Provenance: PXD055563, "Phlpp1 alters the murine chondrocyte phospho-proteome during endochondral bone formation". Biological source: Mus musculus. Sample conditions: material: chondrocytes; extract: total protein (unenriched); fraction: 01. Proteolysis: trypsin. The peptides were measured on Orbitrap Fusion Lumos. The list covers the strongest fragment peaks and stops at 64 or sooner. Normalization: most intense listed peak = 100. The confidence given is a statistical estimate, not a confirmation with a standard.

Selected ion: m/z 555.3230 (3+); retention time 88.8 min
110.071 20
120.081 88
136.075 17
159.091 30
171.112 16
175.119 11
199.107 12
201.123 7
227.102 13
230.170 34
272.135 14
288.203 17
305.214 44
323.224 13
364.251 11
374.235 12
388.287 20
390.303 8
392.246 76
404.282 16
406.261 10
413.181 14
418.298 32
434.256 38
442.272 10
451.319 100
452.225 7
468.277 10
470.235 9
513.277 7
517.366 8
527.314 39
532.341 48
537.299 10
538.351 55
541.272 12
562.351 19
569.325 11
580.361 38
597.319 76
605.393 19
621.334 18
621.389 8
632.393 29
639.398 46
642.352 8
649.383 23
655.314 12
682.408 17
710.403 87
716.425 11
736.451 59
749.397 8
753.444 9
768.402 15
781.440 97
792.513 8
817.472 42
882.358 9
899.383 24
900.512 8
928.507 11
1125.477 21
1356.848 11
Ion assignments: y1 (451.319), b4 (781.440), imm(F) (120.081), b3 (710.403), b2 (597.319), y4 (736.451), y2 (538.351), y3 (639.398), intact tag (305.214), b1 (434.256), imm(Y) (136.075), a3 (682.408), int. PT-CO (171.112), int. PT (199.107), a2 (569.325), b5 (928.507), a1 (406.261), a4 (753.444), a5 (900.512), y3-H2O (621.389)
Putative peptide: [TMTpro]-EYLAFPTSK[TMTpro]
How sure: firm, 99%
Formula: C66[13C]14H124N12[15N]4O21
Theoretical neutral mass: 1662.9478 Da
Intensity explained: 49%
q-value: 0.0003
Source protein: Sphingomyelin phosphodiesterase 3 (Smpd3, Q9JJY3)
Residues: 578-586
Protein's organism: Mus musculus
Measured neutral mass: 1662.947 Da
Order not fixed by the main ion series: none